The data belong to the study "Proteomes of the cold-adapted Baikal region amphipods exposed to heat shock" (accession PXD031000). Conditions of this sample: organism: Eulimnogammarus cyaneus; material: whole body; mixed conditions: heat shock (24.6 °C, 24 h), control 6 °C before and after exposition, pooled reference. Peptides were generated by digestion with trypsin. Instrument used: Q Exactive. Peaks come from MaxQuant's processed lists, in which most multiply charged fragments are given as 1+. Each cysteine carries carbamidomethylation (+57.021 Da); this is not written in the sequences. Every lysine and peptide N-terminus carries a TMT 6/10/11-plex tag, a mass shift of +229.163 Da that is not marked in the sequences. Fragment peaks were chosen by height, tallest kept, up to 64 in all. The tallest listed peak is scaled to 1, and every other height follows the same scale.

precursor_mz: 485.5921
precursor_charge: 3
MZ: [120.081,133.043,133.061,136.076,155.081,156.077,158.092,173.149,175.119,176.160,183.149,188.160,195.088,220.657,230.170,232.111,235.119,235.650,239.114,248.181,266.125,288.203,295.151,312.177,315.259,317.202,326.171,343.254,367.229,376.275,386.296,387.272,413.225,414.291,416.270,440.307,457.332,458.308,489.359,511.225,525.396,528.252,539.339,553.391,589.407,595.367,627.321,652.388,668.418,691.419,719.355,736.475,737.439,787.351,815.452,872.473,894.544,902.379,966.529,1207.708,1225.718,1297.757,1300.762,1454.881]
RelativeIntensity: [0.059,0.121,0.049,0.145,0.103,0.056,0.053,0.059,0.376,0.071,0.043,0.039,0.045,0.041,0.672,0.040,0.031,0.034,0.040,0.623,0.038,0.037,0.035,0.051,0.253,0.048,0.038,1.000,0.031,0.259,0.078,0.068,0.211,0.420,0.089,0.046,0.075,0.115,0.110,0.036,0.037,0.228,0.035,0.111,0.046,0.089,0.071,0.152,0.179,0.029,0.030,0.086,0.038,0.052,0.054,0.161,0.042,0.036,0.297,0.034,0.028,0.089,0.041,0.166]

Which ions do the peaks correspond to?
[(133.043, "imm C(cam)"), (158.092, "y1-NH3+"), (175.119, "y1+"), (230.170, "intact tag"), (295.151, "y2-NH3+"), (312.177, "y2+"), (315.259, "a1+"), (326.171, "internal-PID"), (343.254, "b1+"), (413.225, "y3+"), (440.307, "b2+"), (511.225, "y4-NH3+"), (525.396, "a3+"), (528.252, "y4+"), (553.391, "b3+"), (627.321, "y5+"), (668.418, "b4+"), (787.351, "y6+"), (902.379, "y7+")]

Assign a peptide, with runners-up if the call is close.
IPIDCVDTHR (prob. 99%)

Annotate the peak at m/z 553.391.
m/z 553.391 represents b3+, namely the first 3 residues (IPI), charge 1+.

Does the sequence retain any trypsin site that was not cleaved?
No site was missed.

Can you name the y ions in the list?
y1, y2, y3, y4, y5, y6 and y7.

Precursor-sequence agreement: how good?
The calculated m/z comes out at 485.5923, for an error of -0.4 ppm.